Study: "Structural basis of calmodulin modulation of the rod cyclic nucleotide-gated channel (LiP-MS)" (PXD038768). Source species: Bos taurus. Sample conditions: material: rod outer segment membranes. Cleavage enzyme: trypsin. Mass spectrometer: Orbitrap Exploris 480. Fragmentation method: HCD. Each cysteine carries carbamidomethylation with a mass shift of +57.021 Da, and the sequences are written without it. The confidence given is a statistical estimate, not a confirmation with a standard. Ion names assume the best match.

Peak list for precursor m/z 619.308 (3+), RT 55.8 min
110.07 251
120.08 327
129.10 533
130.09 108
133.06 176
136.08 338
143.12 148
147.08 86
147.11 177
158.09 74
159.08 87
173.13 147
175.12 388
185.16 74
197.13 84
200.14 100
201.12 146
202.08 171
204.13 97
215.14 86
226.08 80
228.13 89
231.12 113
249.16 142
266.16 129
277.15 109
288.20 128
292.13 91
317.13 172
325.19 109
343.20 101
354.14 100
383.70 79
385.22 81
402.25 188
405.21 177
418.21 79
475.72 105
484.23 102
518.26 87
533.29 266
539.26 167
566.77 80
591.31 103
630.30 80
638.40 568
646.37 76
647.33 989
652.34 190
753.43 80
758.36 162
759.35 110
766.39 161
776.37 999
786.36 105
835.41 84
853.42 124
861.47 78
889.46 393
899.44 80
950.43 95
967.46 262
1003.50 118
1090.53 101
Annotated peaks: 175.12: y(1) +R, 288.20: y(2) +I, 402.25: y(3) +N, 533.29: y(4) +M, 647.33: y(5) +N, 776.37: y(6) +E, 889.46: y(7) +L, 1003.50: y(8) +N, 1090.53: y(9) +S, 266.16: b(2) +KH, 539.26: b(5) +TGD, 652.34: b(6) +I, 766.39: b(7) +N, 383.70: b(7)++, 853.42: b(8) +S, 967.46: b(9) +N, 484.23: b(9)++, 158.09: y(1)-NH3, 385.22: y(3)-NH3, 630.30: y(5)-NH3, 758.36: y(6)-H2O, 759.35: y(6)-NH3, 835.41: b(8)-H2O, 418.21: b(8)-H2O++, 950.43: b(9)-NH3, 475.72: b(9)-NH3++, 159.08: internal-TG, 200.14: internal-IN-CO, 202.08: internal-NS, 228.13: internal-IN, 110.07: immonium H
Putative IDs:
  KHTGDINSNLENMNIR (0.99)
Modifications: none
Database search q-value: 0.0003